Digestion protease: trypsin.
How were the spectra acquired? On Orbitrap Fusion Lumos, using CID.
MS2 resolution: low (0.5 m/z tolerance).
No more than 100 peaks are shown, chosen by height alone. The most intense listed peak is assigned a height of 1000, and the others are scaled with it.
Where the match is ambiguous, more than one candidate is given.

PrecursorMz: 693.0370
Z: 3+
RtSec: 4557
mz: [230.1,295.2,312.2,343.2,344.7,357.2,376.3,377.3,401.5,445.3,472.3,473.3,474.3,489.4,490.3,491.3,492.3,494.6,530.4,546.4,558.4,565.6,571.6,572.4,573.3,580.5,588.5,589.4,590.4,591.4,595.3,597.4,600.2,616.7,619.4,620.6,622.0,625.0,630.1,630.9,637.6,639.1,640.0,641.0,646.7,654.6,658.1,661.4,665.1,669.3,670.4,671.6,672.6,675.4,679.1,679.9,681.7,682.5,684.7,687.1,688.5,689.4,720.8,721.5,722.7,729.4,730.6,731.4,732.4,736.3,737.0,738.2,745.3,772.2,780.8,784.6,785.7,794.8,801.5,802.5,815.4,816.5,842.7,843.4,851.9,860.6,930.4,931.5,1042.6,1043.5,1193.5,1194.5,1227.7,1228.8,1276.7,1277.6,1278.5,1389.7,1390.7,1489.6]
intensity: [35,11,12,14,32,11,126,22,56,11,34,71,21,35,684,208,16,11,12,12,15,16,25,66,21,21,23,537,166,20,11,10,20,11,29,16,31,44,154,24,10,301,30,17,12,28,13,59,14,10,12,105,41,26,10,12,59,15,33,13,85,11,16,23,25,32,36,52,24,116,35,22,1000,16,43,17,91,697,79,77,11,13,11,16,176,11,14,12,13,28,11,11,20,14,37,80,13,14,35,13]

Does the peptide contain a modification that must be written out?
Modified: yes (carbamidomethylation on C9 and a TMT 6/10/11-plex tag on K16).

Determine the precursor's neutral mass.
Mass (neutral) 2076.089 Da, computed as (m/z − 1.00728) × 3.

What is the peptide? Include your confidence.
1) FDAERPVDC(+57.02)SVIVVNK(+229.16) (prob. 99%)

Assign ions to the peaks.
y1 = 376.3, y2 = 490.3, y3 = 589.4, y4 = 688.5, y4 2+ = 344.7, y5 = 801.5, y10 2+ = 681.7, b5 = 619.4, b11 = 1276.7, b11 2+ = 639.1, b13 2+ = 745.3, b14 2+ = 794.8, y2-H2O = 472.3, y2-NH3 = 473.3, y3-NH3 = 572.4, y4-NH3 = 671.6, b11-H2O 2+ = 630.1, b13-H2O 2+ or b13-NH3 2+ = 736.3, b14-H2O 2+ or b14-NH3 2+ = 785.7, y1 isotope = 377.3, y2-NH3 isotope = 474.3, y2 isotope = 491.3, y3-NH3 isotope = 573.3, y3 isotope = 590.4, y4-NH3 isotope = 672.6, y4 isotope = 689.4